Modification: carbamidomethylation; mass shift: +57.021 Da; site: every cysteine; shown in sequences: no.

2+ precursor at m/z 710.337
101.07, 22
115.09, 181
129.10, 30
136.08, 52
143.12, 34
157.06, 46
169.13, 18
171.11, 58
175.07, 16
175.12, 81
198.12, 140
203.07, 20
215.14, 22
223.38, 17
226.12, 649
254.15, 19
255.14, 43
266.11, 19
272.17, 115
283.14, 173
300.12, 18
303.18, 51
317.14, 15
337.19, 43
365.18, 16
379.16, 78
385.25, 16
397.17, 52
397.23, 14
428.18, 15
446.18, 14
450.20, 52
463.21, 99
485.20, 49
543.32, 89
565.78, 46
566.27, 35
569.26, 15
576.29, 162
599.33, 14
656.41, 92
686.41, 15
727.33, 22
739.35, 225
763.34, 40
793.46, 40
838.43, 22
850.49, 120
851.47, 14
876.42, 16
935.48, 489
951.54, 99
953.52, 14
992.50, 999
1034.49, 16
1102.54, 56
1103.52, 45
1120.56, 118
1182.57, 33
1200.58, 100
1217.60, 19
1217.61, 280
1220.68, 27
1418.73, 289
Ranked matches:
- SDPQGPVYLCGAR (99%)
Molecular formula: C60H94N18O20S
Calculated mass: 1418.6612 Da
Bond coverage: 10 of 12
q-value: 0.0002
Organism: Verticillium dahliae
Precursor neutral mass: 1418.659 Da
Peak annotations: 175.12: y1 | 303.18: y3 | 463.21: y4 | 576.29: y5 | 739.35: y6 | 838.43: y7 | 935.48: y8 | 992.50: y9 | 1120.56: y10 | 1217.61: y11 | 203.07: b2 | 300.12: b3 | 428.18: b4 | 485.20: b5 | 446.18: y4-NH3 | 1103.52: y10-NH3 | 1200.58: y11-NH3 | 175.07: a2 | 198.12: internal PQ-CO | 226.12: internal PQ | 254.15: internal GPV | 283.14: internal PQG | 101.07: Imm-Q | 136.08: Imm-Y

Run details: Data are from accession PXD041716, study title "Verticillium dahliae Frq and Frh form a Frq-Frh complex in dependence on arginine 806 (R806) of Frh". The sample derives from Verticillium dahliae JR2. Conditions of this sample: strain: JR2; material: mycelium; medium: simulated xylem medium; time: 2 days; extract: GFP pull-down eluate. Digest: trypsin. The mass spectrometer used for acquisition was Q Exactive HF. The software merged each recognised isotope cluster into one peak at charge 1.